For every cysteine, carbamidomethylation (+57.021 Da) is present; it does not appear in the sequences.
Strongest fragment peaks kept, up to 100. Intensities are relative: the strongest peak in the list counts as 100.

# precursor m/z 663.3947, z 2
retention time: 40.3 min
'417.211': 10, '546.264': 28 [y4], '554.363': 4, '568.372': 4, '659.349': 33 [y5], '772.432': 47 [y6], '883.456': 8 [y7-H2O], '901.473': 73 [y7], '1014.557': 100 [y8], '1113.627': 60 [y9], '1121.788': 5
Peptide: VLVLELLENQR (0.99)
PTMs: none; Formula: C59H104N16O18; Precursor mass error: +2.6 ppm; Explained intensity: 94%

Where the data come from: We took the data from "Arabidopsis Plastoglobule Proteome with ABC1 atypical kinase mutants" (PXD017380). Sampled organism(s): Arabidopsis thaliana. Sample details: strain: Col-0; time: 2.5 weeks growth; medium: soil, 16 hour photoperiod. Enzyme used for proteolysis: trypsin. The measurements were made on Q Exactive.